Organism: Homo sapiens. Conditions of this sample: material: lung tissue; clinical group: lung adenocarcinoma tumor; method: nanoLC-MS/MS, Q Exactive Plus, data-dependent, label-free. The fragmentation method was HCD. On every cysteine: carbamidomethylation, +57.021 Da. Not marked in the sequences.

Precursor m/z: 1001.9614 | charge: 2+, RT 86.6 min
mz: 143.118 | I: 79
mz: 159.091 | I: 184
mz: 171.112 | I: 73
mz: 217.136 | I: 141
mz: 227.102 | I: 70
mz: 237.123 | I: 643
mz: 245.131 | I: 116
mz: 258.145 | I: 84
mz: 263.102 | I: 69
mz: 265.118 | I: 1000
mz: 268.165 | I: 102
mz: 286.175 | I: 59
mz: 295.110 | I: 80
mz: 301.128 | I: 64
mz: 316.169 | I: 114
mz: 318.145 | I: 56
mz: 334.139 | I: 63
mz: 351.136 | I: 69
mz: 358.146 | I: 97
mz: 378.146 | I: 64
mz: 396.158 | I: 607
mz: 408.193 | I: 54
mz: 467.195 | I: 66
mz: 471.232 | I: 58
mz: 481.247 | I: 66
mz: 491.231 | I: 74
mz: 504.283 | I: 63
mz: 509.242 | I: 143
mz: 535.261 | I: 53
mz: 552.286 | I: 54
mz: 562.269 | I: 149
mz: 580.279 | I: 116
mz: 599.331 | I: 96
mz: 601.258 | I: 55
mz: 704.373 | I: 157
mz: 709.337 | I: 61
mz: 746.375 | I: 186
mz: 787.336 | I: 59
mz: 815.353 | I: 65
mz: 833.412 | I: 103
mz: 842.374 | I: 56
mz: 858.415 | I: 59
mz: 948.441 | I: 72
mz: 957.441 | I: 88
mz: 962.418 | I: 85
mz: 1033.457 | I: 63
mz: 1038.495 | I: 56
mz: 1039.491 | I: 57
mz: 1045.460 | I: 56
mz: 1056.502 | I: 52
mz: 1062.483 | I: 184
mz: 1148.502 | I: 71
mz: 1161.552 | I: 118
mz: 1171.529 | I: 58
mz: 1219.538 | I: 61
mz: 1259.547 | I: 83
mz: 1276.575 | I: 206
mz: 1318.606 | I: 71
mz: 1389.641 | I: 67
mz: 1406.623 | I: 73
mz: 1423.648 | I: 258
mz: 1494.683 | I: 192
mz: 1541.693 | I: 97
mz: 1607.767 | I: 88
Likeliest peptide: TYMLAFDVNDEKNWGLS (0.99)
Mass error: -3.0 ppm
Protein's organism: Homo sapiens
Neutral mass: 2001.908 Da
Assigned peaks:
mz: 143.118 | I: 79 | id: internal GL-28
mz: 159.091 | I: 184 | id: imm(W)
mz: 171.112 | I: 73 | id: internal GL
mz: 217.136 | I: 141 | id: internal ML-28
mz: 227.102 | I: 70 | id: none
mz: 237.123 | I: 643 | id: a2
mz: 245.131 | I: 116 | id: internal ML
mz: 258.145 | I: 84 | id: y3-18
mz: 263.102 | I: 69 | id: internal FD
mz: 265.118 | I: 1000 | id: b2
mz: 268.165 | I: 102 | id: none
mz: 286.175 | I: 59 | id: none
mz: 295.110 | I: 80 | id: internal YM
mz: 301.128 | I: 64 | id: internal NW
mz: 316.169 | I: 114 | id: internal MLA
mz: 318.145 | I: 56 | id: none
mz: 334.139 | I: 63 | id: internal AFD
mz: 351.136 | I: 69 | id: none
mz: 358.146 | I: 97 | id: none
mz: 378.146 | I: 64 | id: b3-18
mz: 396.158 | I: 607 | id: b3
mz: 408.193 | I: 54 | id: internal YML
mz: 467.195 | I: 66 | id: none
mz: 471.232 | I: 58 | id: internal NWGL
mz: 481.247 | I: 66 | id: a4
mz: 491.231 | I: 74 | id: b4-18
mz: 504.283 | I: 63 | id: none
mz: 509.242 | I: 143 | id: b4
mz: 535.261 | I: 53 | id: none
mz: 552.286 | I: 54 | id: a5
mz: 562.269 | I: 149 | id: b5-18
mz: 580.279 | I: 116 | id: b5
mz: 599.331 | I: 96 | id: none
mz: 601.258 | I: 55 | id: none
mz: 704.373 | I: 157 | id: y6
mz: 709.337 | I: 61 | id: b6-18
mz: 746.375 | I: 186 | id: none
mz: 787.336 | I: 59 | id: none
mz: 815.353 | I: 65 | id: none
mz: 833.412 | I: 103 | id: y7
mz: 842.374 | I: 56 | id: b7
mz: 858.415 | I: 59 | id: none
mz: 948.441 | I: 72 | id: y8
mz: 957.441 | I: 88 | id: none
mz: 962.418 | I: 85 | id: none
mz: 1033.457 | I: 63 | id: none
mz: 1038.495 | I: 56 | id: none
mz: 1039.491 | I: 57 | id: none
mz: 1045.460 | I: 56 | id: y9-17
mz: 1056.502 | I: 52 | id: none
mz: 1062.483 | I: 184 | id: y9
mz: 1148.502 | I: 71 | id: none
mz: 1161.552 | I: 118 | id: y10
mz: 1171.529 | I: 58 | id: none
mz: 1219.538 | I: 61 | id: none
mz: 1259.547 | I: 83 | id: y11-17
mz: 1276.575 | I: 206 | id: y11
mz: 1318.606 | I: 71 | id: none
mz: 1389.641 | I: 67 | id: none
mz: 1406.623 | I: 73 | id: y12-17
mz: 1423.648 | I: 258 | id: y12
mz: 1494.683 | I: 192 | id: y13
mz: 1541.693 | I: 97 | id: b13
mz: 1607.767 | I: 88 | id: y14